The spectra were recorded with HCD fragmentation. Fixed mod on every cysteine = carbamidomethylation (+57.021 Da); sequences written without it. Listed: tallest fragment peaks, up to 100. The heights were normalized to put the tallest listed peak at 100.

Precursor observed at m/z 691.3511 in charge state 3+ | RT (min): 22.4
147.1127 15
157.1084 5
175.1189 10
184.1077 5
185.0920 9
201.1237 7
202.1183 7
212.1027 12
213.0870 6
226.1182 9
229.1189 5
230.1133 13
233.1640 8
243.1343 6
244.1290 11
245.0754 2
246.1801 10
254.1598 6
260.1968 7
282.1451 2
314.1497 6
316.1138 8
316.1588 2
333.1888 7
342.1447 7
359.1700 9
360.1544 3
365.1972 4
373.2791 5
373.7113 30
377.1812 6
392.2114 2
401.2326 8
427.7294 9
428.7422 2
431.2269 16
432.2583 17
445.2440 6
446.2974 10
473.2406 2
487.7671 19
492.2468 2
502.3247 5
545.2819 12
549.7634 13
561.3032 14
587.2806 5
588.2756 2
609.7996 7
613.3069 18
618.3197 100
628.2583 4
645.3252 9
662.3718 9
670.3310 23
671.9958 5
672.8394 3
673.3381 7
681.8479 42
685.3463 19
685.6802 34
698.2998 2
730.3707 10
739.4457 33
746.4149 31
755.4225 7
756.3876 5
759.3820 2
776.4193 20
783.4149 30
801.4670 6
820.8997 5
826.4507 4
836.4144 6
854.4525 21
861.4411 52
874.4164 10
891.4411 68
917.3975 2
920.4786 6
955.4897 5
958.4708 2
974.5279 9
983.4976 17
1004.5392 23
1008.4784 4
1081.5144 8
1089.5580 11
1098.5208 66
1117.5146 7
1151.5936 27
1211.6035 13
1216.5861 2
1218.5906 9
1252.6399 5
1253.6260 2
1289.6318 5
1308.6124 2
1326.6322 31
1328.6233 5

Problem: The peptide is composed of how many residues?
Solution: It contains 19 residues.

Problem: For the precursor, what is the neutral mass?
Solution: Using (m/z − 1.00728) × 3, the mass is 2071.031 Da.

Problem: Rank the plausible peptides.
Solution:
1. RPFPDGLAEDIDKGEVSAR: near certain, 99%

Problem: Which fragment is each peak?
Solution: 175.12 = y1, 333.19 = y3, 432.26 = y4, 561.30 = y5, 618.32 = y6, 746.41 = y7, 373.71 = y7(2+), 861.44 = y8, 431.23 = y8(2+), 974.53 = y9, 487.77 = y9(2+), 1089.56 = y10, 545.28 = y10(2+), 1218.59 = y11, 609.80 = y11(2+), 1289.63 = y12, 645.33 = y12(2+), 730.37 = y14(2+), 836.41 = y16(2+), 958.47 = y18(2+), 254.16 = b2, 401.23 = b3, 613.31 = b5, 670.33 = b6, 783.41 = b7, 392.21 = b7(2+), 854.45 = b8, 427.73 = b8(2+), 983.50 = b9, 492.25 = b9(2+), 1098.52 = b10, 549.76 = b10(2+), 1211.60 = b11, 1326.63 = b12, 820.90 = b15(2+), 157.11 = y1-18, 316.16 = y3-17, 365.20 = y7-17(2+), 1308.61 = b12-18, 755.42 = a7, 685.35 = precursor-18(3+), 685.68 = precursor-17(3+), 185.09 = int(PD-28), 201.12 = int(DI-28), 213.09 = int(PD), 229.12 = int(DI), 244.13 = int(DK), 245.08 = int(ED), 316.11 = int(AED), 360.15 = int(FPD)

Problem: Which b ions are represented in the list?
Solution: b2, b3, b5, b6, b7, b8, b9, b10, b11, b12 and b15.

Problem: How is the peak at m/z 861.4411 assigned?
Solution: m/z 861.4411 is identified as y8, representing the last 8 residues (DKGEVSAR), charge 1+.

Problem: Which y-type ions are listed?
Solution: y1, y3, y4, y5, y6, y7, y8, y9, y10, y11, y12, y14, y16 and y18.